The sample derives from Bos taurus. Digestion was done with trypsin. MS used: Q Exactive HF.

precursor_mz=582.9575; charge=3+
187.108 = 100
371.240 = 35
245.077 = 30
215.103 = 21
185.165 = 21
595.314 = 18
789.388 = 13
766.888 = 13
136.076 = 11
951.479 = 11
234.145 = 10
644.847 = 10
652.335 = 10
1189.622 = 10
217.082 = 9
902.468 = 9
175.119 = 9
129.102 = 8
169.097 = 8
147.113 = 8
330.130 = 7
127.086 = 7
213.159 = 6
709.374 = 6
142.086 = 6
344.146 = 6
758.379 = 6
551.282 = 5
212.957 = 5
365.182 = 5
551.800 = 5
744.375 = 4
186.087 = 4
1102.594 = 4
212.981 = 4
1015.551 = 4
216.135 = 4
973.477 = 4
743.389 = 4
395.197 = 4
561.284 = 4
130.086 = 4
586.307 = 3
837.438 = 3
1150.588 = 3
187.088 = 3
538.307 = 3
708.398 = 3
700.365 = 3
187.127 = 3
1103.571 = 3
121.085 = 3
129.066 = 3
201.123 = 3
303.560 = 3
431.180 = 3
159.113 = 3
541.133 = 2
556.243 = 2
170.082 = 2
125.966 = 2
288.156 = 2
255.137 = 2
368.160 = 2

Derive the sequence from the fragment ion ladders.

Since the precursor at m/z 582.9575 has charge 3+, its neutral mass is 1745.851 Da.

Reading from the C-terminal end, the y series starts at water plus a proton (19.018):
y1 147.113: +128.095 = K
y2 234.145: +87.032 = S
y3 365.182: +131.037 = M
y5 551.282: +186.100 = tentatively S + V, order unknown
y6 652.335: +101.053 = T
y7 789.388: +137.053 = H
y8 902.468: +113.080 = L/I
y9 1015.551: +113.083 = L/I
y10 1102.594: +87.043 = S
y11 1189.622: +87.028 = S
Step from the last y ion to MH+: 557.24 = a gap, left open

Series: b; read from: N-terminus; start: a proton (1.007):
b2 215.103: +214.096 = tentatively D + V, order unknown
b3 330.130: +115.027 = D

b 330.130 plus y 1189.622 differs from the neutral mass plus two protons by 228.11 = tentatively D + L/I, or E + V, or M + P, order unknown

The steps fix [gap 214.096]D[gap 228.11]SSLLHT[gap 186.100]MSK, where a mass stands for residues that they leave open. Mass does not tell L from I, so L stands for either.

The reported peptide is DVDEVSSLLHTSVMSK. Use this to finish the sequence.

DV weighs 214.095, for the gap of 214.096.
EV weighs 228.111, for the gap of 228.11.
SV weighs 186.100, for the gap of 186.100.
Total: 1745.851 Da calculated, 1745.851 Da from the precursor.

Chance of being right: 99%
Labelled peaks: [(129.102, "y1-H2O"), (130.086, "y1-NH3"), (147.113, "y1"), (187.108, "a2"), (201.123, "int. SL"), (215.103, "b2"), (216.135, "y2-H2O"), (217.082, "int. DE-CO"), (234.145, "y2"), (245.077, "int. DE"), (288.156, "int. SSL"), (330.130, "b3"), (344.146, "int. VDE"), (365.182, "y3"), (395.197, "y7²⁺"), (431.180, "int. DEVS"), (551.282, "y5"), (551.800, "y10²⁺"), (586.307, "y11-H2O²⁺"), (595.314, "y11²⁺"), (644.847, "y12²⁺"), (652.335, "y6"), (700.365, "y13-H2O²⁺"), (709.374, "y13²⁺"), (758.379, "y14-NH3²⁺"), (766.888, "y14²⁺"), (789.388, "y7"), (902.468, "y8"), (1015.551, "y9"), (1102.594, "y10"), (1189.622, "y11")]